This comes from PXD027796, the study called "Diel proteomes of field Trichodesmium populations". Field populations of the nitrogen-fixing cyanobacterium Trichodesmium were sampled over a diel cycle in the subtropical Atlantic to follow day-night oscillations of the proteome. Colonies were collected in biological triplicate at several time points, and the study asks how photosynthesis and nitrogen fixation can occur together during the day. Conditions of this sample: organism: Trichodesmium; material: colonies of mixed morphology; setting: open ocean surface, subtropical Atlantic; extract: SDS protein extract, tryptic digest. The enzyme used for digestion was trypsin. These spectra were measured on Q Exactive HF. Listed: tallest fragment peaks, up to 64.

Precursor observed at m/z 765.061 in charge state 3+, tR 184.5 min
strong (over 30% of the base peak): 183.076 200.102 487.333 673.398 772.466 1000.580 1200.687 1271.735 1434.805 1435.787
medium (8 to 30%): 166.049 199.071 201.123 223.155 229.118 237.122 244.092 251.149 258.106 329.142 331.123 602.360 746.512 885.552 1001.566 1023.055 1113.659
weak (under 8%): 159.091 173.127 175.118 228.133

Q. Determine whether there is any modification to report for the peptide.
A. Negative.

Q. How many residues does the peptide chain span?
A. 21 residues long.

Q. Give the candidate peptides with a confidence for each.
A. AQESSENLYASIDLVADKIAR [firm]

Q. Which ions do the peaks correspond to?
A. int SI-28 (173.13); y_1 (175.12); b_2-17 (183.08); b_2 (200.10); int SI (201.12); int NL (228.13); int ID (229.12); int EN (244.09); int QE (258.11); b_3 (329.14); int SEN (331.12); y_4 (487.33); y_5 (602.36); y_6 (673.40); y_7 (772.47); y_8 (885.55); y_9 (1000.58); y_10 (1113.66); y_11 (1200.69); y_12 (1271.74); y_13 (1434.81)

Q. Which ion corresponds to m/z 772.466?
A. You are looking at y_7 at m/z 772.466, which corresponds to the last 7 residues (VADKIAR), charge 1+.

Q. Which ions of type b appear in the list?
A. b2 and b3.